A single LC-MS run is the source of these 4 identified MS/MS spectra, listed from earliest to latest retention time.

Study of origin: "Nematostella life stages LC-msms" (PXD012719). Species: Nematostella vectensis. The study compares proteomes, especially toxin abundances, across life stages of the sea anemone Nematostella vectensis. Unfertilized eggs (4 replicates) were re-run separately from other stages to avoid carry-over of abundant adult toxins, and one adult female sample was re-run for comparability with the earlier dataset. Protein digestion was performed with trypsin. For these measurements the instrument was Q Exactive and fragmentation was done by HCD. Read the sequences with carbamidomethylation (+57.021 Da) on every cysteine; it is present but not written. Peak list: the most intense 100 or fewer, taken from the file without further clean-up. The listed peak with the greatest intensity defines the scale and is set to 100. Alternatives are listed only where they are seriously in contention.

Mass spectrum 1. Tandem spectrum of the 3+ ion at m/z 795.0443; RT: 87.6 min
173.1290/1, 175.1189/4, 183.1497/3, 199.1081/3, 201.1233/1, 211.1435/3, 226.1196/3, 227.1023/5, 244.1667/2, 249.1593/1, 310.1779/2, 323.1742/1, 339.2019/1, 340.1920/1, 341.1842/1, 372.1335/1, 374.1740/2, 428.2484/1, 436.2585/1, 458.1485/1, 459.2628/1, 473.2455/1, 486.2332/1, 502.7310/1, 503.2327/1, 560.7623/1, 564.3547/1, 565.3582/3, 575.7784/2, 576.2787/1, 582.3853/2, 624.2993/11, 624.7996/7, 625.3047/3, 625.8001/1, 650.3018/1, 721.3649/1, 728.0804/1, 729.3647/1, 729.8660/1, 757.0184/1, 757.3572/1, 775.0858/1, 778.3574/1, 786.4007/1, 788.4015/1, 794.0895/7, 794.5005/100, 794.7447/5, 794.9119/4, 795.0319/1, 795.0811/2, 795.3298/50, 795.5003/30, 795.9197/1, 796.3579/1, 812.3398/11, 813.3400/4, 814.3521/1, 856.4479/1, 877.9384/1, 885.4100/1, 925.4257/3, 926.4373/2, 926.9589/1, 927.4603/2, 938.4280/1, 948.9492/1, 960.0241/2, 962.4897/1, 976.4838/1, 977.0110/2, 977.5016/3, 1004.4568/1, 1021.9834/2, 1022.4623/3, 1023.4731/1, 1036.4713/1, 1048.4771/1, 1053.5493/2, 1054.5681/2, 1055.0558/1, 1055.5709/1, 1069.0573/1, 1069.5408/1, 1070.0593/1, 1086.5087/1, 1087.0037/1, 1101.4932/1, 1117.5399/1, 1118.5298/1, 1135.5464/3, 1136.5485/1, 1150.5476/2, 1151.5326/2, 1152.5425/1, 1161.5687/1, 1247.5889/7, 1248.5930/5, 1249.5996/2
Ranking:
1. LPEFYNNKEPPQLPNCMYK picked at isotope +1 | 99%
Matched peaks: y2 310.1779, y6 812.3398, y7 925.4257, y9 1150.5476, y9++ 575.7784, y10 1247.5889, y10++ 624.2993, y16++ 1021.9834, y17++ 1086.5087, y18+++ 757.0184, b2 211.1435, b3 340.1920, b9 1135.5464, b12++ 729.3647, b18++ 1118.5298, y8-NH3 1036.4713, b9-H2O 1117.5399, a2 183.1497, int(PE-CO) 199.1081, int(PQ) 226.1196, int(PE) 227.1023, int(PPQ) 323.1742, int(PQL) 339.2019, int(PNC) 372.1335, int(PEF) 374.1740, int(PPQL) 436.2585, int(NNKE) 486.2332, y9++ isotope 576.2787, y10++ isotope 624.7996, y10++ 2nd isotope 625.3047, b12++ isotope 729.8660, y18+++ isotope 757.3572, y6 isotope 813.3400, y7 isotope 926.4373, y17++ isotope 1087.0037, b9 isotope 1136.5485, y10 isotope 1248.5930, y10 2nd isotope 1249.5996

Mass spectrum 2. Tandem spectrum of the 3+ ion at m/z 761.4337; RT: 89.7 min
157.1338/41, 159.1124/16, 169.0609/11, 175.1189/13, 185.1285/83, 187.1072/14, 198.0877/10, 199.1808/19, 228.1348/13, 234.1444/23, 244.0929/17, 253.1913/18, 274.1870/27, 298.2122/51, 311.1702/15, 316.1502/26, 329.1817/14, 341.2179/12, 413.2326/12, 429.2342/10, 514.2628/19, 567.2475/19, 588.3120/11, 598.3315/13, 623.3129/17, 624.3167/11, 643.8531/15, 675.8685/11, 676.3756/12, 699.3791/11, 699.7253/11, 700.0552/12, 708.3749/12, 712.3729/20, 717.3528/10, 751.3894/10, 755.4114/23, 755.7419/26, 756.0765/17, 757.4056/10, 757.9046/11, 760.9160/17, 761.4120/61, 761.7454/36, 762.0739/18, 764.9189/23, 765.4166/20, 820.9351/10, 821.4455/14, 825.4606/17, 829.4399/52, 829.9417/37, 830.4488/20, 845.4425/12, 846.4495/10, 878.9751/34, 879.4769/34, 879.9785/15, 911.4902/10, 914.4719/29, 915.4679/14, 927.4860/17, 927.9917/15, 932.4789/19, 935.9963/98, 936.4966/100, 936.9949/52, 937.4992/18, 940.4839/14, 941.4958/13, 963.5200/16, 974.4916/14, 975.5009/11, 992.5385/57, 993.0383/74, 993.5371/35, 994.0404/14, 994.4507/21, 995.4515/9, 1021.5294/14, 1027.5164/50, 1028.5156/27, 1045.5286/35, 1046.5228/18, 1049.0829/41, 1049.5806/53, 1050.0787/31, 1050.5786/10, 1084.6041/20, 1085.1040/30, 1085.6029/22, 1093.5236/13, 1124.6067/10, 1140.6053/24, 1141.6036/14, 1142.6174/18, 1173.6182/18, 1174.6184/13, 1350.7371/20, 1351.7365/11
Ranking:
1. IALLNVELELKAEKENAEVR picked at isotope +1 | 99%
Matched peaks: y1 175.1189, y2 274.1870, y5 588.3120, y6 717.3528, y7 845.4425, y8 974.4916, y9 1045.5286, y10 1173.6182, y11++ 643.8531, y12++ 708.3749, y13++ 764.9189, y14++ 829.4399, y15++ 878.9751, y16++ 935.9963, y17++ 992.5385, y18++ 1049.0829, y18+++ 699.7253, y19++ 1084.6041, b2 185.1285, b3 298.2122, y9-H2O 1027.5164, y9-H2O++ 514.2628, y12-H2O++ 699.3791, y14-NH3++ 820.9351, y16-NH3++ 927.4860, a2 157.1338, p-NH3+++ 755.4114, int(LN) 228.1348, int(EN) 244.0929, int(KAE-H2O) 311.1702, int(KAE) 329.1817, int(LLN) 341.2179, y18+++ isotope 700.0552, p-NH3+++ isotope 755.7419, p-NH3+++ 2nd isotope 756.0765, y13++ isotope 765.4166, y14++ isotope 829.9417, y14++ 2nd isotope 830.4488, y7 isotope 846.4495, y15++ isotope 879.4769, y15++ 2nd isotope 879.9785, y16-NH3++ isotope 927.9917, y16++ isotope 936.4966, y16++ 2nd isotope 936.9949, y16++ 3rd isotope 937.4992, y8 isotope 975.5009, y17++ isotope 993.0383, y17++ 2nd isotope 993.5371, y17++ 3rd isotope 994.0404, y9-H2O isotope 1028.5156, y9 isotope 1046.5228, y18++ isotope 1049.5806, y18++ 2nd isotope 1050.0787, y18++ 3rd isotope 1050.5786, y19++ isotope 1085.1040, y19++ 2nd isotope 1085.6029, y10 isotope 1174.6184

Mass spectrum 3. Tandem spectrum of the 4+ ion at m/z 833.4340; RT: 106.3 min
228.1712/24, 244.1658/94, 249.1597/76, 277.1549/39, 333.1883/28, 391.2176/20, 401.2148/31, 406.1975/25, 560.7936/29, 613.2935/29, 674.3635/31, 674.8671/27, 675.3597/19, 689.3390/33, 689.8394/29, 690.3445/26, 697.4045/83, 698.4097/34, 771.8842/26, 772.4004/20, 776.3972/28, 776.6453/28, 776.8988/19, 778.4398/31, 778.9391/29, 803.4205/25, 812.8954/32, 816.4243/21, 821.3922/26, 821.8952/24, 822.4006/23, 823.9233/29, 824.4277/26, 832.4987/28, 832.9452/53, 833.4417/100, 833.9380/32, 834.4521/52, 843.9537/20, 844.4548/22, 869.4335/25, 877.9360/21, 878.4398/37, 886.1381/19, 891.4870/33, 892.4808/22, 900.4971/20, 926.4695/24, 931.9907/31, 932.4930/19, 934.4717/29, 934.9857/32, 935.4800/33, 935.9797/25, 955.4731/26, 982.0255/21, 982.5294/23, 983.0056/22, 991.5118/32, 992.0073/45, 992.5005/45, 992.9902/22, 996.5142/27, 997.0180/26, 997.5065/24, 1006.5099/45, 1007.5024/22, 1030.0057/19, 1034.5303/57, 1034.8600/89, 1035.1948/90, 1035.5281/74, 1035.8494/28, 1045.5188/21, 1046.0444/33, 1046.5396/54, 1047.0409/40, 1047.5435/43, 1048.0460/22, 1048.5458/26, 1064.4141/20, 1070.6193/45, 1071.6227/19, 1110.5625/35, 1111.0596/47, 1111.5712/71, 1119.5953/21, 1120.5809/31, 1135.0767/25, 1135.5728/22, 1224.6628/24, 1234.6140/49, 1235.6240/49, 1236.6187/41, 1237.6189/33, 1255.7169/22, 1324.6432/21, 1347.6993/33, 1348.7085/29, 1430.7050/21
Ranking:
1. VKPHRPWFGIEQEYTLLDIDGHPLGWPK picked at isotope +2 | 90%
Matched peaks: y2 244.1658, y6 697.4045, y8 891.4870, y9 1006.5099, y10 1119.5953, y11 1234.6140, y12 1347.6993, y26+++ 1034.5303, b2 228.1712, b11++ 674.3635, b15++ 934.9857, b16++ 991.5118, b15-NH3++ 926.4695, b16-NH3++ 983.0056, int(PHR) 391.2176, b11++ isotope 674.8671, y6 isotope 698.4097, b15++ isotope 935.4800, b15++ 2nd isotope 935.9797, b16++ isotope 992.0073, b16++ 2nd isotope 992.5005, y26+++ isotope 1034.8600, y26+++ 2nd isotope 1035.1948, y26+++ 3rd isotope 1035.5281, y11 isotope 1235.6240, y11 2nd isotope 1236.6187, y11 3rd isotope 1237.6189, y12 isotope 1348.7085

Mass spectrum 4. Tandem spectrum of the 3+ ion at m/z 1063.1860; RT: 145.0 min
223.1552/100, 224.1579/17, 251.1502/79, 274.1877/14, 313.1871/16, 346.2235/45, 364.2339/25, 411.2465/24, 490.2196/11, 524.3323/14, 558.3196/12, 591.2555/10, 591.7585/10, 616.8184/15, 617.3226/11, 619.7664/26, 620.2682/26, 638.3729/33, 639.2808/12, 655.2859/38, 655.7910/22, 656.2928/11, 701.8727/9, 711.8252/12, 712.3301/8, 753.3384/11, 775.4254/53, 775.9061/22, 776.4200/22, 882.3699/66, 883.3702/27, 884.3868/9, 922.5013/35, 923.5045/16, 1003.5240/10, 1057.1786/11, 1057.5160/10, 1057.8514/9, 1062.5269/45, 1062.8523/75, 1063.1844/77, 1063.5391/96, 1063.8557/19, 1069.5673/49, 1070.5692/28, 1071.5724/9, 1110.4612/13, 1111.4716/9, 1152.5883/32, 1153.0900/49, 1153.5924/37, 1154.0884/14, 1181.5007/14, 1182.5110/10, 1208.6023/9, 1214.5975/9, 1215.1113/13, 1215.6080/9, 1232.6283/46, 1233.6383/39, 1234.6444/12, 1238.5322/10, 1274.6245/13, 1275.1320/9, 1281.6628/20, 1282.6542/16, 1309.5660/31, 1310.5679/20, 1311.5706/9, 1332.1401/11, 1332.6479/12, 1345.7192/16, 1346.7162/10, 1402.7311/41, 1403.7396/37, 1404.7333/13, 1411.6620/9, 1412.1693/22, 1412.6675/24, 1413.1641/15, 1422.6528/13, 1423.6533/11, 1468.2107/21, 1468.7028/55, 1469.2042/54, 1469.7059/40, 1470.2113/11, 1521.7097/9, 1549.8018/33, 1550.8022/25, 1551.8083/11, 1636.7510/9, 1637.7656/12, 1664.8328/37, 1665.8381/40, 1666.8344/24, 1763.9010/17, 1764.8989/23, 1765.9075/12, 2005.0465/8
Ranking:
1. HIICDNEPMAGALVDFGLYFFHNLHVR picked at isotope +2 | 99%
Matched peaks: y2 274.1877, y3 411.2465, y4 524.3323, y5 638.3729, y6 775.4254, y7 922.5013, y8 1069.5673, y9 1232.6283, y9++ 616.8184, y10 1345.7192, y11 1402.7311, y11++ 701.8727, y12 1549.8018, y13 1664.8328, y14 1763.9010, y17 2005.0465, y20++ 1152.5883, y24++ 1411.6620, y25++ 1468.2107, b2 251.1502, b3 364.2339, b6 753.3384, b7 882.3699, b8++ 490.2196, b9 1110.4612, b10 1181.5007, b10++ 591.2555, b11 1238.5322, b11++ 619.7664, b12 1309.5660, b12++ 655.2859, b13 1422.6528, b13++ 711.8252, b14 1521.7097, b15 1636.7510, y21-NH3++ 1208.6023, b3-H2O 346.2235, a2 223.1552, int(AGAL) 313.1871, a2 isotope 224.1579, b10++ isotope 591.7585, y9++ isotope 617.3226, b11++ isotope 620.2682, b12++ isotope 655.7910, b12++ 2nd isotope 656.2928, b13++ isotope 712.3301, b7 isotope 883.3702, y7 isotope 923.5045, y8 isotope 1070.5692, y8 2nd isotope 1071.5724, b9 isotope 1111.4716, y20++ isotope 1153.0900, y20++ 2nd isotope 1153.5924, y20++ 3rd isotope 1154.0884, b10 isotope 1182.5110, y9 isotope 1233.6383, y9 2nd isotope 1234.6444, b12 isotope 1310.5679, b12 2nd isotope 1311.5706, y10 isotope 1346.7162, y11 isotope 1403.7396, y11 2nd isotope 1404.7333, y24++ isotope 1412.1693, y24++ 2nd isotope 1412.6675, y24++ 3rd isotope 1413.1641, b13 isotope 1423.6533, y25++ isotope 1468.7028, y25++ 2nd isotope 1469.2042, y25++ 3rd isotope 1469.7059, y12 isotope 1550.8022, y12 2nd isotope 1551.8083, b15 isotope 1637.7656, y13 isotope 1665.8381, y13 2nd isotope 1666.8344, y14 isotope 1764.8989, y14 2nd isotope 1765.9075